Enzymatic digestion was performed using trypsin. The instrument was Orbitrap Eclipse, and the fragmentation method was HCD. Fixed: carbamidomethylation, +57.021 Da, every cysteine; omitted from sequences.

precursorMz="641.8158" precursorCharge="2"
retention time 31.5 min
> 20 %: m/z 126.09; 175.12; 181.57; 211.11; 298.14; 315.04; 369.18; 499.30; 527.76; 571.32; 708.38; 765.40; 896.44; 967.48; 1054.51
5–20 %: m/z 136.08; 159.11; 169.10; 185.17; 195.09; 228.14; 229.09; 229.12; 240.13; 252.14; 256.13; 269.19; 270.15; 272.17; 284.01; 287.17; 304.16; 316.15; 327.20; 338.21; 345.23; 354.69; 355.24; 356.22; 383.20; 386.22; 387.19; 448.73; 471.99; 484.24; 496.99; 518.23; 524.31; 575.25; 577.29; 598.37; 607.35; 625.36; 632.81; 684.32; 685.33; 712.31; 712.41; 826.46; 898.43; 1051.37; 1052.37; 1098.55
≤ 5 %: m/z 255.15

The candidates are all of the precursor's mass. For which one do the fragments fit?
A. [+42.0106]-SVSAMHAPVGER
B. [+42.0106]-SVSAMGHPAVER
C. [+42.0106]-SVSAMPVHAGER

B, namely [+42.0106]-SVSAMGHPAVER. A count of matched b and y ions gives 15 for A, 20 for B and 15 for C.

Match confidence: high
Fragment ions:
169.10  int PA
175.12  y1
195.09  int GH
211.11  b2-18
229.12  b2
298.14  b3-18
304.16  y2
316.15  b3
354.69  y6^2
369.18  b4-18
383.20  y7^2
387.19  b4
448.73  y8^2
484.24  y9^2
518.23  b5
527.76  y10^2
571.32  y5
575.25  b6
577.29  y11^2
632.81  prec-18^2
684.32  a7
708.38  y6
712.31  b7
765.40  y7
896.44  y8
967.48  y9
1054.51  y10